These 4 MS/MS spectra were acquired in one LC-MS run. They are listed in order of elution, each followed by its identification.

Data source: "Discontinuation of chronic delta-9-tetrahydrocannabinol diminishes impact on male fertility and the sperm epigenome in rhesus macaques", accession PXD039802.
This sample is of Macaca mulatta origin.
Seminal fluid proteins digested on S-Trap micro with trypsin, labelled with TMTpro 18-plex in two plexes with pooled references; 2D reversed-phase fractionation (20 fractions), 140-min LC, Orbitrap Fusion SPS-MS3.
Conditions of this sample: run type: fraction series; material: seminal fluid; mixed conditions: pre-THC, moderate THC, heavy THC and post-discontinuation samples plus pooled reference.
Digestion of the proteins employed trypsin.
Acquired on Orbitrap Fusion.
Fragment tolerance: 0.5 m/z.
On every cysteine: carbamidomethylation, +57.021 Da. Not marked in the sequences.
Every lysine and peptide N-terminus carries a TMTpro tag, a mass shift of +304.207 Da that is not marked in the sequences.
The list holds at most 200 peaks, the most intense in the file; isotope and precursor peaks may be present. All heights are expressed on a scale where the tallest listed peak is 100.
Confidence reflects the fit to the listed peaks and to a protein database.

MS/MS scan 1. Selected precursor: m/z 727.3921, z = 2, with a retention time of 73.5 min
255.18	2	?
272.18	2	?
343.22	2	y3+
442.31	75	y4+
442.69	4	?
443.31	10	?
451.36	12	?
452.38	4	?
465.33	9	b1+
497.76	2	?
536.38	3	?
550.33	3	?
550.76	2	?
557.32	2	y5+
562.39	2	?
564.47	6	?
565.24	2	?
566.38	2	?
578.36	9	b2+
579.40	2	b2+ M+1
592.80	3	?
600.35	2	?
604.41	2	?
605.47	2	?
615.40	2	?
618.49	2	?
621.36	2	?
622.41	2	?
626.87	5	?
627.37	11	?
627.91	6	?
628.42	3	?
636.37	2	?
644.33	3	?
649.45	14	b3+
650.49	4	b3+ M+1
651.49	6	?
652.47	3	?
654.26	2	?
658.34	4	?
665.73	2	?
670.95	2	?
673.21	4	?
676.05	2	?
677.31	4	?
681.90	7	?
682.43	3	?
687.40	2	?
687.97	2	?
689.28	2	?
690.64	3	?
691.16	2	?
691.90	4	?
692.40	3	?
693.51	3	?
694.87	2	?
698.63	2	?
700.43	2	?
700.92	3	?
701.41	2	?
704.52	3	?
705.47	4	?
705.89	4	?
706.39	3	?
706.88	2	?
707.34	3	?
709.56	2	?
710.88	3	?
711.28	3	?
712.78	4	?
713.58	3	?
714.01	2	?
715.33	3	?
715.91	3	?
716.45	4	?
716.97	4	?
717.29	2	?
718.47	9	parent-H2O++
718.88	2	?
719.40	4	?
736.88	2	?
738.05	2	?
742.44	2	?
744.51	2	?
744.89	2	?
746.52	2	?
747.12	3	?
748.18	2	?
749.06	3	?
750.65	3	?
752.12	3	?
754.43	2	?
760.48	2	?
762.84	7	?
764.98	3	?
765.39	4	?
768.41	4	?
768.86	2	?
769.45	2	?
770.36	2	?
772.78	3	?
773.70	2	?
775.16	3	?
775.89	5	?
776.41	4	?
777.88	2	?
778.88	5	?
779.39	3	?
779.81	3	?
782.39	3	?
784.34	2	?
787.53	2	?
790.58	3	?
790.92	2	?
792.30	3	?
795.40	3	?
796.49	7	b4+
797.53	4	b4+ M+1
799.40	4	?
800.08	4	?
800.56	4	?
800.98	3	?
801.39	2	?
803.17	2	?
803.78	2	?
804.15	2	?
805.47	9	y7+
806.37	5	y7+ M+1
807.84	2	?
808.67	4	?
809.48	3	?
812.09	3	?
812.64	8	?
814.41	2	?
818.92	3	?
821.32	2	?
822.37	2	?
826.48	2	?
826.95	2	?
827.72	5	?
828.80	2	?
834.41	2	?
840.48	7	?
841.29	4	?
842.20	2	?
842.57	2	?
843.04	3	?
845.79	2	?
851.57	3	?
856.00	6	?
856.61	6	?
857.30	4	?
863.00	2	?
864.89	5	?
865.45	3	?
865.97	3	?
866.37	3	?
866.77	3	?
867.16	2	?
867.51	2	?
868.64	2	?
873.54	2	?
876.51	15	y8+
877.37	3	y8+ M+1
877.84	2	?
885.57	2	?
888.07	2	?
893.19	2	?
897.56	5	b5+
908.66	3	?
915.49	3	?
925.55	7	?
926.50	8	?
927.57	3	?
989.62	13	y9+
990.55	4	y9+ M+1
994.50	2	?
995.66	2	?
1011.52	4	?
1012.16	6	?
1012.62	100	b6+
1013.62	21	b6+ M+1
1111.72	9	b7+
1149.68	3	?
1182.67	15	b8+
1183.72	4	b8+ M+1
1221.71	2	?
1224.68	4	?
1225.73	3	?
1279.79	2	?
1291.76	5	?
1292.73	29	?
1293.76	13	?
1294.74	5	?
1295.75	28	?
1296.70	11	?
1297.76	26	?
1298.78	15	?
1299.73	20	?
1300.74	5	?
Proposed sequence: CLAFTDVAPR
Match probability: 99%
Chemical formula: C58[13C]7H105N15[15N]2O18S
Calculated mass: 1452.7720 Da

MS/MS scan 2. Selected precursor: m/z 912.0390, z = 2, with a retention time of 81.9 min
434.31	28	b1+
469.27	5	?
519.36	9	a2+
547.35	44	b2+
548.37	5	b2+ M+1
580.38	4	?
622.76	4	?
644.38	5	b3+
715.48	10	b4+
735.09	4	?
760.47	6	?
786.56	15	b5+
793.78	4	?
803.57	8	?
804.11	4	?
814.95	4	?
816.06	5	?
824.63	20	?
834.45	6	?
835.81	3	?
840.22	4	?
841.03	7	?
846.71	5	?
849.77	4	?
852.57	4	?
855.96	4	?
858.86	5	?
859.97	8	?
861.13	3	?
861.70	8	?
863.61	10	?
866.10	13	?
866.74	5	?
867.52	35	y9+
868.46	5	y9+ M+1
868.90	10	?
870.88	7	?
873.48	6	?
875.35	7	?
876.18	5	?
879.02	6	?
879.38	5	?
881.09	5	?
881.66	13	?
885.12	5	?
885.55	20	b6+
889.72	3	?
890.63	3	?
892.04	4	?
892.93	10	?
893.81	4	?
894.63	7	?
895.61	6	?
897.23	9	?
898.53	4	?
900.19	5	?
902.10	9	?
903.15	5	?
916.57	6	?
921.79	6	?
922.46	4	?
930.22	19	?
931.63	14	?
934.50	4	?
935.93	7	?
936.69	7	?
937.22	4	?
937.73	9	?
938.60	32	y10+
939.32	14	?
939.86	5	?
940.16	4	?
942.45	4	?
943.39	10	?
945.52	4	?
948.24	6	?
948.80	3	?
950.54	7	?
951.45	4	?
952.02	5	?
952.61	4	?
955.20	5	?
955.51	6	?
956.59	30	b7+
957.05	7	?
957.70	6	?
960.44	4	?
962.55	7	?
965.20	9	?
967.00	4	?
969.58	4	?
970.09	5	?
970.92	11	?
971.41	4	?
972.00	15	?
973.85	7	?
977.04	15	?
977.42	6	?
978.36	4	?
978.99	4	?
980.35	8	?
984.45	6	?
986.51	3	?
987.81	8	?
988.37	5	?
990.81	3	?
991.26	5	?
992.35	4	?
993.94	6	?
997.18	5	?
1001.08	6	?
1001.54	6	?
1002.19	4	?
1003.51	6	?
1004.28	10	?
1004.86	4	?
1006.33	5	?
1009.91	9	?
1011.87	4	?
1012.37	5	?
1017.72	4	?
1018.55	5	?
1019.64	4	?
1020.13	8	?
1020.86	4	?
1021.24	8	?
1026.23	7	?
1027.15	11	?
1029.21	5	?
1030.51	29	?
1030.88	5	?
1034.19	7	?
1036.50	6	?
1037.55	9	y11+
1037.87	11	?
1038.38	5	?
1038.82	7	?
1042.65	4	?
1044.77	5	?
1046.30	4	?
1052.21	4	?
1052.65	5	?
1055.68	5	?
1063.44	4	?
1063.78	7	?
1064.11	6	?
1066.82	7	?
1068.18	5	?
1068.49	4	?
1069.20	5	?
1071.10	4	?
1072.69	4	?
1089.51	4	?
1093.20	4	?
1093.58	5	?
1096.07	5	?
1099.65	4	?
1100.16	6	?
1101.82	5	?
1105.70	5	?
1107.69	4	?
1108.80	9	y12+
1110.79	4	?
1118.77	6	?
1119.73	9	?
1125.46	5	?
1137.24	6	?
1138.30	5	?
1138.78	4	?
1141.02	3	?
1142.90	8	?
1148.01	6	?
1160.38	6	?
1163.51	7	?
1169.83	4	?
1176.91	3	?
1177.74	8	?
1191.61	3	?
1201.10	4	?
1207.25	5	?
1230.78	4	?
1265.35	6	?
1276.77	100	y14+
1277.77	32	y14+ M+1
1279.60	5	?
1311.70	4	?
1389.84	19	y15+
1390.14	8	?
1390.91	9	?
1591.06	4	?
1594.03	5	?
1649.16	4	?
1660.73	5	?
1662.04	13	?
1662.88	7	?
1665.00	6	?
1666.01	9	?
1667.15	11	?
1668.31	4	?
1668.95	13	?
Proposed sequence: ELPAAVAPAGPVSLAR
Match probability: 90%
Chemical formula: C76[13C]7H140N20[15N]2O23
Calculated mass: 1822.0637 Da

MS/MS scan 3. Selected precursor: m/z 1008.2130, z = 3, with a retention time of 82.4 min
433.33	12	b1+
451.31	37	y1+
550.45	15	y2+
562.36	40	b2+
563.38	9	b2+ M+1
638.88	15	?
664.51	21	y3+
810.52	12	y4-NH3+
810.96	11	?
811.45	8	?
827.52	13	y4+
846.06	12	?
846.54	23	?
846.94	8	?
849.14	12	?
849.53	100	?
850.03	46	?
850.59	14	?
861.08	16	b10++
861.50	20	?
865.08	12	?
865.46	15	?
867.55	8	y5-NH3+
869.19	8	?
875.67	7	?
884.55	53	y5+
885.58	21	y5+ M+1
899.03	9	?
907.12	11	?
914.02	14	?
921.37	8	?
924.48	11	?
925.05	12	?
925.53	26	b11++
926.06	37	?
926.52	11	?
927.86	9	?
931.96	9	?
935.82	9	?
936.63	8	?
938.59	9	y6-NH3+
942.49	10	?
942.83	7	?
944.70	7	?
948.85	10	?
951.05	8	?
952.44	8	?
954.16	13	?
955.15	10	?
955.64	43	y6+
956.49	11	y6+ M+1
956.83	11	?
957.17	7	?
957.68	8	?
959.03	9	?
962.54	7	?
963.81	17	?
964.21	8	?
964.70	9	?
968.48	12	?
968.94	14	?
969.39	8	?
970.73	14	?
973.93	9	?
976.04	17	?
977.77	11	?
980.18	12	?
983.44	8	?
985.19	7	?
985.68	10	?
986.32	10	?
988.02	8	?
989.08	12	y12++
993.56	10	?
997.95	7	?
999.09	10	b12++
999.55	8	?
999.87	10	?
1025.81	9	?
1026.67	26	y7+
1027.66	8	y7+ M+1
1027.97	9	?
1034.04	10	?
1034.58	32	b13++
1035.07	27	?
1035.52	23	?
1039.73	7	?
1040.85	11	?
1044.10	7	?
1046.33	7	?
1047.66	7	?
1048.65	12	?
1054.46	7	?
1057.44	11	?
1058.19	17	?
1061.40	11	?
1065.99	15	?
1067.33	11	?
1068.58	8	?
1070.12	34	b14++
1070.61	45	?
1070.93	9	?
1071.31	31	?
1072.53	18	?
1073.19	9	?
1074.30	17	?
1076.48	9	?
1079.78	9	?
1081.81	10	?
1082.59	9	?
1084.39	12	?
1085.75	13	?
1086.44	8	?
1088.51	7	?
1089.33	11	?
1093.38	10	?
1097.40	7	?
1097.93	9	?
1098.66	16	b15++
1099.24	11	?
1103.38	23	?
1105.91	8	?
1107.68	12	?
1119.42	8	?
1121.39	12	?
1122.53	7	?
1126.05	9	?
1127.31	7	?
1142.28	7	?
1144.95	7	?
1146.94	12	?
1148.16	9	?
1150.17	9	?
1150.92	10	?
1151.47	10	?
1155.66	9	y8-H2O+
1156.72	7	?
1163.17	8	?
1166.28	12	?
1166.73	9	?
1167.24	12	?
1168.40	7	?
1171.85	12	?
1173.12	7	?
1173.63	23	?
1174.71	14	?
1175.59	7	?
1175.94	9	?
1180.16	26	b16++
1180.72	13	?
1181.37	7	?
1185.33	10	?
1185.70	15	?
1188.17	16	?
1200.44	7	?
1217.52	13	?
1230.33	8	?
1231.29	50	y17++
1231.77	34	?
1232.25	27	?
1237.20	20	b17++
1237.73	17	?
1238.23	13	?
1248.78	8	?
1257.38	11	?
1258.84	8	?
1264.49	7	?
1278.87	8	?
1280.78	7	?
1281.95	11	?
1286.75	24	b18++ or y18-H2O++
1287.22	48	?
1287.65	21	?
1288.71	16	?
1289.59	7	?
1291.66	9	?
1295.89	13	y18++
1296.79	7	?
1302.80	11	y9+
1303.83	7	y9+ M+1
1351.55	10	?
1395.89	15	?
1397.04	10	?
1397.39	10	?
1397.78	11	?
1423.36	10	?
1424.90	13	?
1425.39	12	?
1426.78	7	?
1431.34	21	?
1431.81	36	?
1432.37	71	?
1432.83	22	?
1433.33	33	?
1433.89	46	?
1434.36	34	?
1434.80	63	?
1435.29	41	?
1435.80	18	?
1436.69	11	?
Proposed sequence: QEPGSNEEIKEFAAGYNVK
Match probability: 99%
Chemical formula: C116[13C]21H215N27[15N]6O42
Calculated mass: 3021.6229 Da
Protein match: Glutathione peroxidase (GPX4, A0A1D5Q3A0)
Residues: 107-125
Species: Macaca mulatta

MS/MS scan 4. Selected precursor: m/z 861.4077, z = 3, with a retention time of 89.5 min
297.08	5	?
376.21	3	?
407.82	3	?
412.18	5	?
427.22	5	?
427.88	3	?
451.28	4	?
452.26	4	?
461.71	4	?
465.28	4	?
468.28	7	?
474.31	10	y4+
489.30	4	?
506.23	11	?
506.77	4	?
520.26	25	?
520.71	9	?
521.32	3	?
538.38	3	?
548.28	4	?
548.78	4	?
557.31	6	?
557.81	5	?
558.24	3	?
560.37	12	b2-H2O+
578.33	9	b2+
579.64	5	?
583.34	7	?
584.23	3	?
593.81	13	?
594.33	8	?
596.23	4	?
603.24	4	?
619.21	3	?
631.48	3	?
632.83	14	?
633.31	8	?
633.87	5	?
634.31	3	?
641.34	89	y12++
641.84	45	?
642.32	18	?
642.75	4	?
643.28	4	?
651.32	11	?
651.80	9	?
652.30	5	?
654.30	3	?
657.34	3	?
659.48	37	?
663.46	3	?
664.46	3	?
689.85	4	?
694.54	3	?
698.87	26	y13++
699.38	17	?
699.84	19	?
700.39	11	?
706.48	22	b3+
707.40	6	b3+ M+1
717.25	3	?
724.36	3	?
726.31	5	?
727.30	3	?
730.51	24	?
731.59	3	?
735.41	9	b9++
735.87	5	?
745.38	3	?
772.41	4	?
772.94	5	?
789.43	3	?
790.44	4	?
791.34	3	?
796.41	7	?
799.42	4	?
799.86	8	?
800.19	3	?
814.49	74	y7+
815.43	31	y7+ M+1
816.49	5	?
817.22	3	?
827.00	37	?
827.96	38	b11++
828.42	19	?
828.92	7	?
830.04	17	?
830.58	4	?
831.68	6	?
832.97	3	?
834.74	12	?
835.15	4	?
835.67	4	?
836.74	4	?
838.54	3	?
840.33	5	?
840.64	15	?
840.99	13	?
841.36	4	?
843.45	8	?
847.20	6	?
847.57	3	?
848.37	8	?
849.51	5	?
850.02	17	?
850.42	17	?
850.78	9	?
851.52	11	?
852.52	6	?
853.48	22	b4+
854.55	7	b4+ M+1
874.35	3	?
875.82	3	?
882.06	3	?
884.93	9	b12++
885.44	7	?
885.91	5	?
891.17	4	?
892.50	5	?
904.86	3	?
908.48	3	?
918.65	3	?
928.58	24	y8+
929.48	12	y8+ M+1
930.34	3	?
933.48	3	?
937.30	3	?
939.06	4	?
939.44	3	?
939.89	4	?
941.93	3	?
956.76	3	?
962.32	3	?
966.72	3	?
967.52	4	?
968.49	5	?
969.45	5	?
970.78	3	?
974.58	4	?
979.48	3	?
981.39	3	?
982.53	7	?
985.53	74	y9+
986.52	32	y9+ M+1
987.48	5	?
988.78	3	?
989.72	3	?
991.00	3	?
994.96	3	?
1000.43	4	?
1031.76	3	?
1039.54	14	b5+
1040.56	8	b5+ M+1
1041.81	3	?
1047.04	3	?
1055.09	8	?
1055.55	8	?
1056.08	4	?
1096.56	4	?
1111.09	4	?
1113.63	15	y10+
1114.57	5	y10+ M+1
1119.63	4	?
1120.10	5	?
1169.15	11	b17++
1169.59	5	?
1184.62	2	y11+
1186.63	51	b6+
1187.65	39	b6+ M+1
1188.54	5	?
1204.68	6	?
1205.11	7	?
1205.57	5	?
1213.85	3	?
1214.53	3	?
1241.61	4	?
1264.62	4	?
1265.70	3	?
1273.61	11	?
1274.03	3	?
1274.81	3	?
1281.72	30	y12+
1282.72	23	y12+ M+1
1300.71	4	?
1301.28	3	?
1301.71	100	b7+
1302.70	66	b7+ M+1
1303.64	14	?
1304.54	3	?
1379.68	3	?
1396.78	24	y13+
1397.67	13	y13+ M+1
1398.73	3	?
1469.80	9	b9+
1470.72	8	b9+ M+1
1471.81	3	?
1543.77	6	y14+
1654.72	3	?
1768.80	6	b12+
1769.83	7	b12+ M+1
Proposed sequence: CIQM[Oxidation]WFDPAQGNPNEEVAR
Match probability: 99%
Chemical formula: C105[13C]7H169N29[15N]2O35S2
Calculated mass: 2581.2014 Da
Protein match: Folate receptor alpha (FOLR1, F7BP60)
Residues: 209-227
Species: Macaca mulatta